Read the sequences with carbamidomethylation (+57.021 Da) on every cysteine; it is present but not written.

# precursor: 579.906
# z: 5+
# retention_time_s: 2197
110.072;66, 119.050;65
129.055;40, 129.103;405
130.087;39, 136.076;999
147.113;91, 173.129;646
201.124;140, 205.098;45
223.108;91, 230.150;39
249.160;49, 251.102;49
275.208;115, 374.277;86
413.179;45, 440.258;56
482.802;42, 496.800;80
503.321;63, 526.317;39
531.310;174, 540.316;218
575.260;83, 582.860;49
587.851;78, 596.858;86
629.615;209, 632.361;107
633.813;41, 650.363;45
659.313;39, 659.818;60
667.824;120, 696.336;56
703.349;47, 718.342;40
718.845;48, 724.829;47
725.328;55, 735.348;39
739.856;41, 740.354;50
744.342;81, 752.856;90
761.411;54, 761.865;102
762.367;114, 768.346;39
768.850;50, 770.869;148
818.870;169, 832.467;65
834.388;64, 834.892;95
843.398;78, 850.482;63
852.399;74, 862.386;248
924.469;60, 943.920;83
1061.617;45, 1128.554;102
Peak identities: imm(Y) (136.076) | internal LS-CO (173.129) | y1-H2O+ (129.103) | b10++ (540.316) | b10-H2O++ (531.310) | y13++ (770.869) | internal LS (201.124) | y11-H2O++ (667.824) | y2+ (275.208) | y13-H2O++ iso1 (762.367) | y5+ (632.361) | y13-H2O++ (761.865) | y9+ (1128.554) | y1+ (147.113) | internal YS-CO (223.108) | y3+ (374.277) | b11++ (596.858) | b9++ (496.800) | b11-H2O++ (587.851) | y14-H2O++ (843.398) | y14++ (852.399) | imm(H) (110.072) | y4+ (503.321) | y7+ (924.469) | b8++ (440.258) | y6+ (761.411) | internal YS (251.102) | y12-NH3++ (718.845) | internal GF (205.098) | b10-H2O+ (1061.617) | internal STSH (413.179) | y12-H2O++ (718.342) | y1-NH3+ (130.087) | b2+ (230.150)
Peptide matches:
* TKLLHQTGLSLYSTSHGFYEEEVKK, probability 99%
Modified residues: none
Monoisotopic mass: 2894.4814 Da
Explained intensity: 69%
Backbone bonds with an ion: 14 of 24
Source protein: Ethylmalonyl-CoA decarboxylase (ECHDC1, Q9NTX5)
Species: Homo sapiens
Order taken from the database: T1-K2, L3-G8, S13-H16, G17-F18

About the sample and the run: Source species: Homo sapiens. Enzyme: trypsin. The spectra were recorded with HCD fragmentation.